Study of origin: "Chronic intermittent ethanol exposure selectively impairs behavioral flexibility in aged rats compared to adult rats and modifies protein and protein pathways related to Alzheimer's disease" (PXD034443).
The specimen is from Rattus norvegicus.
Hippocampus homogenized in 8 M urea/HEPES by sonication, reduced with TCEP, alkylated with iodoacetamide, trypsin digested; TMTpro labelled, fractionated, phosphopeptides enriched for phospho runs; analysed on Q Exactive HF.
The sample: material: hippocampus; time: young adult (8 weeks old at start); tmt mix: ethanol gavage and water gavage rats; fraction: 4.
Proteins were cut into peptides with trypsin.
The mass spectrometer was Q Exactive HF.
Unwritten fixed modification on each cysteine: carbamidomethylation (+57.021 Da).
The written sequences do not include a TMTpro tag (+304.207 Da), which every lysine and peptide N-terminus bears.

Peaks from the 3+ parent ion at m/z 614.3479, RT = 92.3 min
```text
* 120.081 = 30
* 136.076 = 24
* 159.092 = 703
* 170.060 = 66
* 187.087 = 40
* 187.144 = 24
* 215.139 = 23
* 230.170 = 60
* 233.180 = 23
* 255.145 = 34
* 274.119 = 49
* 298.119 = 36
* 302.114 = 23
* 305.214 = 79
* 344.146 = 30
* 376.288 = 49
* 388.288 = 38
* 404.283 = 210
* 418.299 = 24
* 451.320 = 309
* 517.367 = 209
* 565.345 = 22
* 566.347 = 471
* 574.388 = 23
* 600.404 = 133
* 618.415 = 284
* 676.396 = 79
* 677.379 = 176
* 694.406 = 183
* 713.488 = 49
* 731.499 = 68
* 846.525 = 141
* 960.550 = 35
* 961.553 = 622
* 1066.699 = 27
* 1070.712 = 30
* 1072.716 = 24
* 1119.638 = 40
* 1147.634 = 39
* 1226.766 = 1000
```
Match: VLTLDDWQDK - 0.99
Mods: only the fixed ones
Mass error: -0.5 ppm
Intensity explained: 72%
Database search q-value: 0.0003
Measured neutral mass: 1840.022 Da
Fragment matches: imm(W) at 159.092 | internal-LT-CO at 187.144 | internal-LT at 215.139 | internal-DW-CO at 274.119 | internal-DW at 302.114 | tag ion at 305.214 | internal-LDD at 344.146 | a1 at 376.288 | b1 at 404.283 | y1 at 451.320 | b2 at 517.367 | y2 at 566.347 | b3-H2O at 600.404 | b3 at 618.415 | y3-H2O at 676.396 | y3-NH3 at 677.379 | y3 at 694.406 | b4-H2O at 713.488 | b4 at 731.499 | b5 at 846.525 | b6 at 961.553 | a7 at 1119.638 | b7 at 1147.634